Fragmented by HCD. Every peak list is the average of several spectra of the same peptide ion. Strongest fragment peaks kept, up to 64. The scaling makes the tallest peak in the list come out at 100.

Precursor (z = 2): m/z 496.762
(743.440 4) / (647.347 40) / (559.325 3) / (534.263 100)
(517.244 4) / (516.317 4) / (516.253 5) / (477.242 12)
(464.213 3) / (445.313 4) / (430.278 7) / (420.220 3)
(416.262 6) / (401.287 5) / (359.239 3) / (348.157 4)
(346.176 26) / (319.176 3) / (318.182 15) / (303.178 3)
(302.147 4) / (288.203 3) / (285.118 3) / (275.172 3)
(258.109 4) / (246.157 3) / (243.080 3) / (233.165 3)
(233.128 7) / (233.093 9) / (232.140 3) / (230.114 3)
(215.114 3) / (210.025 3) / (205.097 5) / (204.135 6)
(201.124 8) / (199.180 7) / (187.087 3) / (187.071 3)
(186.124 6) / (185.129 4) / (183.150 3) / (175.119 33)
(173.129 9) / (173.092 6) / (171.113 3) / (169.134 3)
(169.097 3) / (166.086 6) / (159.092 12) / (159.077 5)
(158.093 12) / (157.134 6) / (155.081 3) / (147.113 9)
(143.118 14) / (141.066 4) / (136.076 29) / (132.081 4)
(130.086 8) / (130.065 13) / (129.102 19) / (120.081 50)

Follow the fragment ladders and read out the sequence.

The precursor, m/z 496.762 with charge state 2+, has neutral mass 991.509 Da.

y-ion ladder, read starting at the C-terminus, from H2O plus a proton (19.018):
y1 175.119: +156.101 = R
y2 232.140: +57.021 = G
y3 319.176: +87.036 = S
y4 420.220: +101.044 = T
y5 477.242: +57.022 = G
y6 534.263: +57.021 = G
y7 647.347: +113.084 = L/I
Subtracting the last y ion from MH+: 345.17 = an unread stretch

b ladder from the N-terminus, baseline proton = 1.007:
b2 233.093: +232.086 = a gap that fits M + T (order open)
b3 346.176: +113.083 = L/I

From these steps alone: [232.086]LLGGTSGR. I and L are not distinguished.

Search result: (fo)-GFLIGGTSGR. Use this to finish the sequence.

The gap of 232.086 is (fo)-GF, calculated 232.085.
Whole peptide: calculated 991.509 Da, measured 991.509.

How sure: almost certain
Peak assignments: 120.081 (imm F) | 141.066 (internal-GT-H2O) | 143.118 (internal-IG-CO) | 158.093 (y1-NH3+) | 159.077 (internal-GT) | 171.113 (internal-IG) | 175.119 (y1+) | 205.097 (a2+) | 215.114 (y2-NH3+) | 232.140 (y2+) | 233.093 (b2+) | 302.147 (y3-NH3+) | 318.182 (a3+) | 319.176 (y3+) | 346.176 (b3+) | 420.220 (y4+) | 477.242 (y5+) | 516.253 (y6-H2O+) | 534.263 (y6+) | 647.347 (y7+)